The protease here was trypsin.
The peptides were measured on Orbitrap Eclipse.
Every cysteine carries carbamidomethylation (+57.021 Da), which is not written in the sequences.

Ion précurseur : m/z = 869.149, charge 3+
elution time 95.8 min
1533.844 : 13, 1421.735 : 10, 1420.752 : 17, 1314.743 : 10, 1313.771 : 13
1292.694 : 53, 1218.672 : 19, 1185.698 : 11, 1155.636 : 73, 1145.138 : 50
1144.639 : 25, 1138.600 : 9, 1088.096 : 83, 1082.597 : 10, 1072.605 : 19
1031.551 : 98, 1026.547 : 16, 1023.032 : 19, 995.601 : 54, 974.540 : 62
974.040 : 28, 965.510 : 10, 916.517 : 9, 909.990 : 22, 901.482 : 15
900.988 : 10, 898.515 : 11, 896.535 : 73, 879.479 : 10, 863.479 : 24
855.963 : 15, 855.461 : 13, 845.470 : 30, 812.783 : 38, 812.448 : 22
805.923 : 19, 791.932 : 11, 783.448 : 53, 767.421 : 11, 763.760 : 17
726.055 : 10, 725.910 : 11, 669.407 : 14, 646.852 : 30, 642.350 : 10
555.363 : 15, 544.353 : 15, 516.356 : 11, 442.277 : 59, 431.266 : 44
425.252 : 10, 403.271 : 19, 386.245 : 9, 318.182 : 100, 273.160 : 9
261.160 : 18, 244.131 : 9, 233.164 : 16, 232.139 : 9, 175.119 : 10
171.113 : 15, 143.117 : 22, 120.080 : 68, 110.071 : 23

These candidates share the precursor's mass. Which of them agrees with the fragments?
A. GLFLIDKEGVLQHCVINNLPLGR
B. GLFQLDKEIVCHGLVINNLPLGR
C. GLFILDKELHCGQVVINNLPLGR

Which one? A, GLFLIDKEGVLQHCVINNLPLGR.

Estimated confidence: 99%
Fragment annotation:
175.119 → y1
232.139 → y2
442.277 → y4
555.363 → y5
669.407 → y6
783.448 → y7
896.535 → y8
995.601 → y9
1155.636 → y10
1292.694 → y11
646.852 → y11^2
1420.752 → y12
1533.844 → y13
767.421 → y13^2
845.470 → y15^2
909.990 → y16^2
974.040 → y17^2
1031.551 → y18^2
1088.096 → y19^2
1144.639 → y20^2
812.448 → y21^3
171.113 → b2
318.182 → b3
431.266 → b4
544.353 → b5
916.517 → b8
1072.605 → b10
1185.698 → b11
1313.771 → b12
725.910 → b13^2
805.923 → b14^2
855.461 → b15^2
1082.597 → b19^2
425.252 → y4-NH3
1138.600 → y10-NH3
900.988 → y16-H2O^2
901.482 → y16-NH3^2
965.510 → y17-NH3^2
1023.032 → y18-NH3^2
898.515 → b8-H2O
143.117 → a2
403.271 → a4
516.356 → a5
863.479 → parent-NH3^3
233.164 → internal LF-CO
244.131 → internal DK
261.160 → internal LF
110.071 → immonium H
120.080 → immonium F
812.783 → y21^3 isotope
855.963 → b15^2 isotope
974.540 → y17^2 isotope
1145.138 → y20^2 isotope